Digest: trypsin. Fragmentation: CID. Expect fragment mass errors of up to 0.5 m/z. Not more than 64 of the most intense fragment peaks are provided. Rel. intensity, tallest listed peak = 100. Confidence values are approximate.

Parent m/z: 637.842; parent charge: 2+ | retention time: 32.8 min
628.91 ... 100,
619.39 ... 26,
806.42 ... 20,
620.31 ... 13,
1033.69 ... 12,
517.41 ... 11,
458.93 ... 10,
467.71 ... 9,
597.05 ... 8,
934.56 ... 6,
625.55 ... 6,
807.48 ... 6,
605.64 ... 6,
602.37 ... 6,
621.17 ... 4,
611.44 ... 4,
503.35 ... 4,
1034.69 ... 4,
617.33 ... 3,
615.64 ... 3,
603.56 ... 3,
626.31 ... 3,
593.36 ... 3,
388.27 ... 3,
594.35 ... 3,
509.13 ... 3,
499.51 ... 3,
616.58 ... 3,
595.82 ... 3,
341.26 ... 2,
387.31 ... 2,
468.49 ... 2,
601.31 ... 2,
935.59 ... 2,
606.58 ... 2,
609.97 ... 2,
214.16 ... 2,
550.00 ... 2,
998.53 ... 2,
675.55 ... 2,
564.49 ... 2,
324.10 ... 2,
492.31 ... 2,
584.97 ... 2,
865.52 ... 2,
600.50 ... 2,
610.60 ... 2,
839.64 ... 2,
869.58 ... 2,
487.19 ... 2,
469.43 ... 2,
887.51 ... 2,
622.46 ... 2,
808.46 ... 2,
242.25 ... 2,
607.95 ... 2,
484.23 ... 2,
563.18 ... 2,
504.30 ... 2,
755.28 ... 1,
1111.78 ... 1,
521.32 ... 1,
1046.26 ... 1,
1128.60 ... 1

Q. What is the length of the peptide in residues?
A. Residues: 12.

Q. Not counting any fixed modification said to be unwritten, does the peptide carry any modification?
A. Yes, the peptide carries oxidation on M6.

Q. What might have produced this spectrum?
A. QIVQGM(ox)VDGAIK [99%]

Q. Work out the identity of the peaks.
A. a2 (214.16); b3 (341.26); y4 (388.27); y9-18^2 (458.93); y9^2 (467.71); y5 (503.35); y5 M+1 (504.30); y10^2 (517.41); y6 (602.37); y6 M+1 (603.56); precursor-18^2 (628.91); y8 (806.42); y8 M+1 (807.48); b8 (887.51); y9 (934.56); y9 M+1 (935.59); b10-17 (998.53); y10 (1033.69); y10 M+1 (1034.69)

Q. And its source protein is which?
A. Raffinose/stachyose/melibiose transport system permease protein (SAMN02745229_01875, A0A1M5Z0R8, Butyrivibrio fibrisolvens), residues 278 to 289.

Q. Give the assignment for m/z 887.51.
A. m/z 887.51 is identified as b8, representing the first 8 residues (QIVQGMVD), charge 1+.